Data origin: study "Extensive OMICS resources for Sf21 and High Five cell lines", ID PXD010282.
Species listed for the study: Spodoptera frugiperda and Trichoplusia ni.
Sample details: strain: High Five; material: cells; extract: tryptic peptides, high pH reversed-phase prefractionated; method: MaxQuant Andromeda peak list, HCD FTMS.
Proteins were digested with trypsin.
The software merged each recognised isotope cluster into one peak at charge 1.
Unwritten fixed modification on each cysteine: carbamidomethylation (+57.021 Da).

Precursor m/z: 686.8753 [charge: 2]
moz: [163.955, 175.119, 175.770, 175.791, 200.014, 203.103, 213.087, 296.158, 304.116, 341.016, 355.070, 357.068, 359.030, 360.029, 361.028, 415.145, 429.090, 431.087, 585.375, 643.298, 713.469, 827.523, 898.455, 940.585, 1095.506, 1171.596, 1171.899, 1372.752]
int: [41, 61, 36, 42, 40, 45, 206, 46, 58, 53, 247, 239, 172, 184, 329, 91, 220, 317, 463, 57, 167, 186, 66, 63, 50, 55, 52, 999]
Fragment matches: 175.119 y1 | 585.375 y5 | 713.469 y6 | 827.523 y7 | 940.585 y8 | 213.087 b2-H2O | 415.145 b4-H2O | 203.103 a2 | 1372.752 parent | 304.116 int. TSD
Possible sequences:
  [Acetyl]-STSDLNKPITVR	probable, 90%
Mods: acetylation on the N-terminus | Calculated monoisotopic mass: 1371.7358 Da | Precursor error: +0.2 ppm | Matched intensity: 51% | Bond coverage: 5 of 11 | Species: Trichoplusia ni